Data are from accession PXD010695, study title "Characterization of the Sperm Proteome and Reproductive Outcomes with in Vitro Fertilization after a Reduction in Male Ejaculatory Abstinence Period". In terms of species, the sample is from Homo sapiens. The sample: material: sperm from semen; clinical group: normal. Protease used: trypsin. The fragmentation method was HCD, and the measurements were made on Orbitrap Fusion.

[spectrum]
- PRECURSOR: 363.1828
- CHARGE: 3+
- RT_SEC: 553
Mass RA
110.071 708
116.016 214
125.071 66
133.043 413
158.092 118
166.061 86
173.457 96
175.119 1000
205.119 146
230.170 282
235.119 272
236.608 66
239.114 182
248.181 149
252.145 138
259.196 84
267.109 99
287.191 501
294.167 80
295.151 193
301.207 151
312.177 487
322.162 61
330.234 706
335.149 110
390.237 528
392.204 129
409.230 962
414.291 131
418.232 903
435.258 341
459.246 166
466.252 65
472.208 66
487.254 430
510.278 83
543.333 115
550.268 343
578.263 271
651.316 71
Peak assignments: {"immonium H": 110.071, "immonium C(cam)": 133.043, "y(1)-NH3": 158.092, "y(1)": 175.119, "y(3)++": 205.119, "cleaved tag": 230.170, "int. PH": 235.119, "a(1)": 259.196, "b(1)": 287.191, "y(2)-H2O": 294.167, "y(2)-NH3": 295.151, "y(2)": 312.177, "a(2)": 390.237, "y(3)-NH3": 392.204, "y(3)": 409.230, "b(2)": 418.232, "y(4)": 510.278, "a(3)": 550.268, "b(3)": 578.263}
Candidate peptides:
1) [TMT6plex]-GMC[Carbamidomethyl]TPHR [99%]
Mods: a TMT 6/10/11-plex tag on the N-terminus and carbamidomethylation on C3; Chemical formula: C41[13C]4H75N14[15N]O12S2; Calculated mass: 1086.5266 Da; Precursor mass error: +0.0 ppm; Share of listed intensity explained: 68%; Cleavages seen: 6 of 6; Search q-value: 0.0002; Protein match: Disintegrin and metalloproteinase domain-containing protein 29 (ADAM29, Q9UKF5); Protein positions: 305-311; Protein's organism: Homo sapiens; Order taken from the database: none